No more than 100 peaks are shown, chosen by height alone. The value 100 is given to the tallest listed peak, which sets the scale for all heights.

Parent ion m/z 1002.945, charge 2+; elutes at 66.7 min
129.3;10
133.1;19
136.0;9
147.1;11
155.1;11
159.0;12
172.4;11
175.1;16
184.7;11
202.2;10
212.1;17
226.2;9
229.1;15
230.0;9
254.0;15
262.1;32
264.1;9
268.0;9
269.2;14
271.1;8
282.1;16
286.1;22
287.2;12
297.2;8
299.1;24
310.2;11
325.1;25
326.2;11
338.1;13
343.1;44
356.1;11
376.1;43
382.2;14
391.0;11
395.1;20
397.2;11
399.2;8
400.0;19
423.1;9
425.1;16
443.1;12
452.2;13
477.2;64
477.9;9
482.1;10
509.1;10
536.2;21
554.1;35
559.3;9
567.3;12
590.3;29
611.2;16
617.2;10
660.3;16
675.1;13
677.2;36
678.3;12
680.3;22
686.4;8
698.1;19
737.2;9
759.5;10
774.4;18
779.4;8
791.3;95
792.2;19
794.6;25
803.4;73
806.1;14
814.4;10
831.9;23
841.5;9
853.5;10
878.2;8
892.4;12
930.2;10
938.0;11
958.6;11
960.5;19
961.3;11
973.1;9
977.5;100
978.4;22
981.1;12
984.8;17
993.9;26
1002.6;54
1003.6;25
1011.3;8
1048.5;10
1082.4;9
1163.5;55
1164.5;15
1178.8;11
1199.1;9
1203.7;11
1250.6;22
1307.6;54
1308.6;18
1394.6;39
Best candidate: (+42.01)-ADGGGPGGSGSWWNSLTNSR
Assignment confidence: 99%
Modifications: acetylation on the N-terminus
Formula: C84H121N27O31
Matched intensity: 60%
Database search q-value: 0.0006
Precursor neutral mass: 2003.875 Da
Residues the ladder does not order: A1-D2, P6-G7
Assignments: 977.5 y8, 791.3 y7, 803.4 y15(2+), 477.2 y4, 1163.5 y9, 1307.6 y11, 343.1 b4, 376.1 y3, 1394.6 y12, 677.2 y6, 554.1 b7, 262.1 y2, 590.3 y5, 993.9 parent-H2O(2+), 325.1 b4-H2O, 831.9 y16(2+), 1250.6 y10, 286.1 b3, 680.3 b9-H2O, 978.4 y8+i, 536.2 b7-H2O, 400.0 b5, 698.1 b9 or y12(2+), 792.2 y7+i, 960.5 y8-NH3, 1308.6 y11+i, 774.4 y7-NH3, 660.3 y6-NH3, 175.1 y1, 611.2 b8, 229.1 b2, 1164.5 y9+i, 382.2 b5-H2O, 678.3 y6+i, 159.0 immonium W, 961.3 y8-NH3+i, 268.0 b3-H2O, 737.2 b10-H2O

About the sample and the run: The sample is from Sus scrofa domesticus. The study asks which proteins in seminal plasma extracellular vesicles relate to sperm motility in boars. Eight Duroc boars were split into high and low sperm motility groups (four each), and vesicle proteomes were compared by label-free LC-MS/MS alongside whole-transcriptome sequencing. Recorded for this sample: strain: Duroc; material: seminal plasma extracellular vesicles; method: nano-LC C18, Orbitrap Fusion Lumos, positive mode, data-dependent acquisition. The peptides result from digestion with trypsin. MS/MS fragmentation: HCD. Fragments were measured at unit resolution, so match them within 0.5 m/z.